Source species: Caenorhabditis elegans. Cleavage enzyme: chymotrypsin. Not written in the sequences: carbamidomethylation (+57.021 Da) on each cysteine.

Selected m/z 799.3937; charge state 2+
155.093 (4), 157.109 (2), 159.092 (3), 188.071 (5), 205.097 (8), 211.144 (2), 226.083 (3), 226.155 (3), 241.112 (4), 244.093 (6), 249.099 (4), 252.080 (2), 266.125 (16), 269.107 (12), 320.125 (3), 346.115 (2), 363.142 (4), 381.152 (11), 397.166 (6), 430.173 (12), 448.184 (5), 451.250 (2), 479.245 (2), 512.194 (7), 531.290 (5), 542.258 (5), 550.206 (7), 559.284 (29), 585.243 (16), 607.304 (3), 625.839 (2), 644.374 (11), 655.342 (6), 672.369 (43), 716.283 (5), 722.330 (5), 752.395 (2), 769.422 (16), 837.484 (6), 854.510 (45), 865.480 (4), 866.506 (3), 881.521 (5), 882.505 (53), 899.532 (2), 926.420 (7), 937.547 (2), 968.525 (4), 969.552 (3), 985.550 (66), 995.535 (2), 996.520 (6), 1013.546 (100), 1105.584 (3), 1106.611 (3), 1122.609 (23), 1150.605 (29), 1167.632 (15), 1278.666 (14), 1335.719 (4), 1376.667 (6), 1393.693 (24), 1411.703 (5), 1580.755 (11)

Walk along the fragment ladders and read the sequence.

The precursor at m/z 799.3937, charge 2+, has a neutral mass of 1596.773 Da.

For the y series, read from the C-terminus and start from water plus a proton (19.018):
y1 205.097: +186.079 = W
y2 320.125: +115.028 = D
y3 448.184: +128.059 = Q
y4 585.243: +137.059 = H
y5 716.283: +131.040 = M
y7 926.420: +210.137 = a gap (could be L/I + P, in either order)
MH+ exceeds the last y ion by 671.36, corresponding to residues left unassigned

Stepping through the b ions from the N-terminus, beginning from a proton (1.007):
b? 559.284: +558.277 = residues left unassigned
b? 672.369: +113.085 = L/I
b? 769.422: +97.053 = P
b? 882.505: +113.083 = L/I
b? 1013.546: +131.041 = M
b? 1150.605: +137.059 = H
b? 1278.666: +128.061 = Q
b? 1393.693: +115.027 = D
MH+ minus water minus the last b ion: 186.08 = W

From these steps alone: <gap 558.277>LPLMHQDW. I and L are not distinguished.

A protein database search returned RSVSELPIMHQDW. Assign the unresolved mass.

558.277 Da is RSVSE, whose residues add up to 558.276.
Total: 1596.772 Da calculated, 1596.773 Da from the precursor.

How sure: 0.99
Peak identities:
205.097	y1 +W
320.125	y2 +D
448.184	y3 +Q
585.243	y4 +H
716.283	y5 +M
926.420	y7 +PI
559.284	b5
672.369	b6 +L
769.422	b7 +P
882.505	b8 +I
1013.546	b9 +M
1150.605	b10 +H
1278.666	b11 +Q
1393.693	b12 +D
430.173	y3-H2O
542.258	b5-NH3
655.342	b6-NH3
752.395	b7-NH3
865.480	b8-NH3
995.535	b9-H2O
996.520	b9-NH3
1376.667	b12-NH3
531.290	a5
644.374	a6
854.510	a8
985.550	a9
1122.609	a10
211.144	LP internal
241.112	MH-CO internal
244.093	QD internal
266.125	HQ internal
269.107	MH internal
381.152	HQD internal
397.166	MHQ internal
479.245	PIMH internal
512.194	MHQD internal
607.304	PIMHQ internal
722.330	PIMHQD internal
159.092	W immonium